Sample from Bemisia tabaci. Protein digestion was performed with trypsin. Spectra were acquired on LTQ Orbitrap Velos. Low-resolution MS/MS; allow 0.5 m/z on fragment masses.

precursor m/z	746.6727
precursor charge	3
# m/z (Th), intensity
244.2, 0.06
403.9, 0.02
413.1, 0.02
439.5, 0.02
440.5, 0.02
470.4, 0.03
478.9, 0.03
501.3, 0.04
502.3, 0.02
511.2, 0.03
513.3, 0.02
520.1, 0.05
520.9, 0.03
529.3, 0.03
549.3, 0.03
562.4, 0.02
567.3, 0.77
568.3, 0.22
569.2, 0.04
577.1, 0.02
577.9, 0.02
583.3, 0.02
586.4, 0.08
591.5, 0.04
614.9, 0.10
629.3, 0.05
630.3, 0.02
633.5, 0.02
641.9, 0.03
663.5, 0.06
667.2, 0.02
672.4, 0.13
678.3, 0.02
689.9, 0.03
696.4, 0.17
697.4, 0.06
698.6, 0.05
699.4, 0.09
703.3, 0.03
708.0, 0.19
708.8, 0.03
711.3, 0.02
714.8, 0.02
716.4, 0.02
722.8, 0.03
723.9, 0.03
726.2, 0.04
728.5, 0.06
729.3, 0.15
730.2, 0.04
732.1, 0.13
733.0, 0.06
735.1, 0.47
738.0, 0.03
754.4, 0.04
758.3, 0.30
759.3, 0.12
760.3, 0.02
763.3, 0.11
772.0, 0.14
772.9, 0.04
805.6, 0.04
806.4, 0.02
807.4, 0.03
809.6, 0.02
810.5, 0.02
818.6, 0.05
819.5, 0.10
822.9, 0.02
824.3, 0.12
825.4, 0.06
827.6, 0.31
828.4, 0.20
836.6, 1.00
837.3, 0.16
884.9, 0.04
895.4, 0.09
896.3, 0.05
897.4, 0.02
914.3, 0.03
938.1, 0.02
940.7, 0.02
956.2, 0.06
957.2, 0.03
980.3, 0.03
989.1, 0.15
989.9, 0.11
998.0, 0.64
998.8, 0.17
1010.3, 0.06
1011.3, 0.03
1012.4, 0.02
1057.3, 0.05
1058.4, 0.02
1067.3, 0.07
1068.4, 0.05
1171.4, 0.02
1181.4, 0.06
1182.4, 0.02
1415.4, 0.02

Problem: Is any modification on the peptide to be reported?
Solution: No modification to report.

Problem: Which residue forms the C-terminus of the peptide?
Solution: Lysine, i.e. K.

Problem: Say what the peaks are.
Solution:
244.2 y2
501.3 b4
529.3 b9^2
549.3 y5-H2O
567.3 y5
568.3 y5 isotope
586.4 b10^2
591.5 y11^2
614.9 b11^2
629.3 b5
630.3 b5 isotope
641.9 y12^2
672.4 b12^2
678.3 y6-H2O
696.4 y6
697.4 y6 isotope
708.0 b13^2
758.3 b6
759.3 b6 isotope
772.0 b14^2
824.3 y7
825.4 y7 isotope
827.6 b15-H2O^2
836.6 b15^2
884.9 b16^2
895.4 y8
896.3 y8 isotope
989.1 b18-H2O^2
998.0 b18^2
1171.4 b10

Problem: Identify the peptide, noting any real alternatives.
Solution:
1. NRDDQEPTTNGDAQEPPEPK, probability 90%

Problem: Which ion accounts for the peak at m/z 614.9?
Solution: Assignment for m/z 614.9: b11^2, i.e. the first 11 residues (NRDDQEPTTNG), charge 2+.